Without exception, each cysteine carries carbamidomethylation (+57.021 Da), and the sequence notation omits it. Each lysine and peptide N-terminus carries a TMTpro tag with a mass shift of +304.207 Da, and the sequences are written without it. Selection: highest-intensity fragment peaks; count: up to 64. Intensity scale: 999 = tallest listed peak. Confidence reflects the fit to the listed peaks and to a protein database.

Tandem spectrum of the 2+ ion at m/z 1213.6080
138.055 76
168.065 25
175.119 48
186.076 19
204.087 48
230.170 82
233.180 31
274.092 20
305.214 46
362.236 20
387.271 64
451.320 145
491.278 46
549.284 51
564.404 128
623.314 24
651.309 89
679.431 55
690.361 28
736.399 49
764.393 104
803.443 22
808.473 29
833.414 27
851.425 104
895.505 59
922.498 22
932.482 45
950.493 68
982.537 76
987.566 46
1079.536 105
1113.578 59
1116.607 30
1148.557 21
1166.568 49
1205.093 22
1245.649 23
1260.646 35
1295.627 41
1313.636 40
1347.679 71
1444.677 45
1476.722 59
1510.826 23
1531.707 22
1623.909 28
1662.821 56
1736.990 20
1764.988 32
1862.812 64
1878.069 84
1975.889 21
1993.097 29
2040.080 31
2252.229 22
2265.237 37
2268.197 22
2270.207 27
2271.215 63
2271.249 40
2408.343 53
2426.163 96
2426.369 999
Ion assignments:
451.320  y1
564.404  y2
679.431  y3
808.473  y4
895.505  y5
982.537  y6
1113.578  y7
1260.646  y8
1347.679  y9
1476.722  y10
1662.821  y12
362.236  b1
491.278  b2
651.309  b3
764.393  b4
851.425  b5
950.493  b6
1079.536  b7
1166.568  b8
1313.636  b9
1444.677  b10
1531.707  b11
1862.812  b14
1975.889  b15
833.414  b5-H2O
932.482  b6-H2O
1148.557  b8-H2O
1295.627  b9-H2O
623.314  a3
736.399  a4
922.498  a6
1205.093  p-NH3++
305.214  tag ion
Sequence: GECISVESFMSSEDIK
Conf.: 99%
Mods: only the fixed ones | Elemental formula: C91[13C]14H170N20[15N]4O36S2 | Monoisotopic mass: 2425.2002 Da | Mass error: +0.5 ppm | Explained intensity: 45% | Order taken from the database: none

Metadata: Sample organism: Rattus norvegicus. Sample details: material: hippocampus; time: young adult (8 weeks old at start); tmt mix: ethanol gavage and water gavage rats; fraction: 20. Proteolytic enzyme: trypsin. The experiment used Q Exactive HF as its mass spectrometer.